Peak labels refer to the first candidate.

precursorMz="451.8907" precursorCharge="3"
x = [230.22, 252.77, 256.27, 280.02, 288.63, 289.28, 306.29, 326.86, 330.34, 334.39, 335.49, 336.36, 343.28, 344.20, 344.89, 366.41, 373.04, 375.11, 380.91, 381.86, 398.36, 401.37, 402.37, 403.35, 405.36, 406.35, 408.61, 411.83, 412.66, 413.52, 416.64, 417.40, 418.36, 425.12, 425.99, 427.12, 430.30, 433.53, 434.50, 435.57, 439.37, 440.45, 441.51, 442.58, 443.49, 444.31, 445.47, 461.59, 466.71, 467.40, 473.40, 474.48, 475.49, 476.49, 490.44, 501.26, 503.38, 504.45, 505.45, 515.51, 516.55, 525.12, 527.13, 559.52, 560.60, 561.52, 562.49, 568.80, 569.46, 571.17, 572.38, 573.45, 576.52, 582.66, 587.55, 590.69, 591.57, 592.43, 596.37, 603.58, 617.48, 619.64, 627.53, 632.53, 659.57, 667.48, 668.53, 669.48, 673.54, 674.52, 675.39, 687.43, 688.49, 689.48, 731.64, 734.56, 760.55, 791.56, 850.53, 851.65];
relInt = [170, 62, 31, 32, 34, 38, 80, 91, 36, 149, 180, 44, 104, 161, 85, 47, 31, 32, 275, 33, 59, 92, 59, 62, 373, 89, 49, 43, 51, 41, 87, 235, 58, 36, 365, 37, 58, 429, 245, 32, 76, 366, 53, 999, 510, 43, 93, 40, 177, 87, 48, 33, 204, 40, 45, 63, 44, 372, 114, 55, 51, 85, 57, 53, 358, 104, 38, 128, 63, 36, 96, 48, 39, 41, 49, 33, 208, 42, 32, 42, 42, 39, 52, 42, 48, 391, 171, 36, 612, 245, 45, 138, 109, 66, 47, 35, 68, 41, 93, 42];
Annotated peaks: 306.29 (y_2 +MR); 405.36 (y_3 +V); 504.45 (y_4 +V); 667.48 (y_5 +Y); 334.39 (y_5++); 687.43 (b_6); 344.20 (b_6++); 850.53 (b_7 +Y); 425.99 (b_7++); 475.49 (b_8++ +V); 525.12 (b_9++ +V); 335.49 (b_6-H2O++); 406.35 (y_3 M+1); 505.45 (y_4 M+1); 668.53 (y_5 M+1); 851.65 (b_7 M+1)
Proposed peptide: NKDNSQYVVMR
Reliability: confident, 99%
Not ruled out: none
Modified residues: none
Elemental formula: C56H92N18O19S
Calculated mass: 1352.6507 Da
Mass error: -0.3 ppm
Matched intensity: 26%
Bonds covered: 4 of 10
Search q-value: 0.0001

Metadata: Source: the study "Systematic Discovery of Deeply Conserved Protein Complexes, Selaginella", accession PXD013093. Biological source: Selaginella moellendorffii. Experimental condition: run type: fraction series; material: green tissue; extract: native protein extract, size exclusion chromatography; fraction: SEC fraction 26. Protease: trypsin. The spectra were recorded on Orbitrap Fusion Lumos. Fragment masses are of low resolution, good to about 0.5 m/z.